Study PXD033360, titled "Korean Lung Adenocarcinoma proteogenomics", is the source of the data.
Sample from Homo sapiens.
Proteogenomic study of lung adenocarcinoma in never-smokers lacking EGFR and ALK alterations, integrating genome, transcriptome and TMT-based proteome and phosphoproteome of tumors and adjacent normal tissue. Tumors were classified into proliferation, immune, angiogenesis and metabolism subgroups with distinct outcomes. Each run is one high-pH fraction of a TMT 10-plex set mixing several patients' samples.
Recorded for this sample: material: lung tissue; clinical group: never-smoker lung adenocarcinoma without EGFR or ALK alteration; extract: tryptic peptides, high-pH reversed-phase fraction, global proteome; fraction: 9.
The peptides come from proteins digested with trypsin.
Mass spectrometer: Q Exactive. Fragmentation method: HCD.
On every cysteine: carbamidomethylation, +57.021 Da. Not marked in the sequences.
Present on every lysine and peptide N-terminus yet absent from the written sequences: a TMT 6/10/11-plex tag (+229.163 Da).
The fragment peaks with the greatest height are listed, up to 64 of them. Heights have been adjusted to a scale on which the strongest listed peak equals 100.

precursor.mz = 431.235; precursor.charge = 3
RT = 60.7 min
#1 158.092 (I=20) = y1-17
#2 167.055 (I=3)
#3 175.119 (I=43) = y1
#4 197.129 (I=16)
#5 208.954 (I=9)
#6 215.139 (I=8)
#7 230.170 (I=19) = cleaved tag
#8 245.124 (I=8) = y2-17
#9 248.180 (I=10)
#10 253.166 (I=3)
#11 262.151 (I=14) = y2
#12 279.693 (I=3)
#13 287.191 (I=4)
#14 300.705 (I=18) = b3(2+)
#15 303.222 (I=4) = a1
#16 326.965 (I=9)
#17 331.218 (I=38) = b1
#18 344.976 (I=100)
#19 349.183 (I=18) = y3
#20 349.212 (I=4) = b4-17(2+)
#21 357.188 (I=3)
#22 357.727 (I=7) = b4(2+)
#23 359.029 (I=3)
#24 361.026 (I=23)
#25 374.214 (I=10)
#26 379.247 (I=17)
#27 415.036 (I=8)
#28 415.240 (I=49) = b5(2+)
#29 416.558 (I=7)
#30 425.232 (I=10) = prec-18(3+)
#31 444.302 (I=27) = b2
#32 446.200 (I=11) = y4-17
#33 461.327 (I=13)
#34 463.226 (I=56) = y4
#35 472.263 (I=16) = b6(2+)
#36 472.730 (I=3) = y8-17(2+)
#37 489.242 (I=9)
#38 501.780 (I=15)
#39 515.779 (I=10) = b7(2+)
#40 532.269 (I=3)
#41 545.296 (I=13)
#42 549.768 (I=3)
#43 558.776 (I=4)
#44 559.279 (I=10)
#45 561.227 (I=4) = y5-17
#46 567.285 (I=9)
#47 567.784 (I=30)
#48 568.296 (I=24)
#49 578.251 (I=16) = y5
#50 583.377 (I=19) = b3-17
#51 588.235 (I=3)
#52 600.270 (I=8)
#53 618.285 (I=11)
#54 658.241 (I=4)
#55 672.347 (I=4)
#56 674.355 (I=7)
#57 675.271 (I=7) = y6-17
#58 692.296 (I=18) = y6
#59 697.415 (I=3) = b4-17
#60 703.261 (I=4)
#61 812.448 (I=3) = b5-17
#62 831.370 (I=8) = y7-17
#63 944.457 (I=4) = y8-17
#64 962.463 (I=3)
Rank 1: TLRNDNSSR
Reliability: probable
Other contenders: none found
PTMs: only the fixed ones | Explained intensity: 53% | Bonds covered: 8 of 8 | Order not fixed by the main ion series: none